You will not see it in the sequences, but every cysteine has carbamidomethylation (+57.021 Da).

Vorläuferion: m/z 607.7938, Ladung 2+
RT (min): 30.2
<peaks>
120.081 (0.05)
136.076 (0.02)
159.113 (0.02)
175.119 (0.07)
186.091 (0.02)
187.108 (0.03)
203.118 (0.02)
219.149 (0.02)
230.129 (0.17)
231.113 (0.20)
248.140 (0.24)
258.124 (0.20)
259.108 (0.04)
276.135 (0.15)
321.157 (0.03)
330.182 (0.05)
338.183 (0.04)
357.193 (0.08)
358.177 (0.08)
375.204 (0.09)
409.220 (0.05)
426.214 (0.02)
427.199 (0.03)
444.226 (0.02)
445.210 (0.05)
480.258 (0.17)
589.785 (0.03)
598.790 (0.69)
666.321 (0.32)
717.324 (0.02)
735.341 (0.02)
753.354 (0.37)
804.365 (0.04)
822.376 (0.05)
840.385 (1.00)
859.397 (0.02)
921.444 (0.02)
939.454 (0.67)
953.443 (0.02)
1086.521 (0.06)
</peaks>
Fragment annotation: 175.12 y1 +R, 338.18 y2 +Y, 409.22 y3 +A, 480.26 y4 +A, 666.32 y6 +GE, 753.35 y7 +S, 840.39 y8 +S, 939.45 y9 +V, 1086.52 y10 +F, 276.14 b2 +QF, 375.20 b3 +V, 321.16 y2-NH3, 822.38 y8-H2O, 921.44 y9-H2O, 258.12 b2-H2O, 259.11 b2-NH3, 357.19 b3-H2O, 358.18 b3-NH3, 444.23 b4-H2O, 445.21 b4-NH3, 717.32 b7-H2O, 859.40 b9-H2O, 248.14 a2, 598.79 parent-H2O^2, 159.11 internal VS-CO, 187.11 internal VS, 120.08 imm(F), 136.08 imm(Y)
Likeliest peptide: QFVSSGEAAYR, 0.99
Calculated mass: 1213.5728 Da
Backbone bonds with an ion: 9 of 10
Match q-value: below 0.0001
Precursor neutral mass: 1213.573 Da
Order not fixed by the main ion series: G6-E7

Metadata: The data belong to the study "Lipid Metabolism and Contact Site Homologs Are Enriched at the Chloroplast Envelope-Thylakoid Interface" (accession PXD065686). The biological source of the sample is Lathyrus oleraceus. The sample: material: chloroplast membrane fraction; extract: sucrose gradient membrane fraction, in-gel tryptic digest. Peptides were produced with trypsin as the protease. Instrument for these spectra: Orbitrap Eclipse.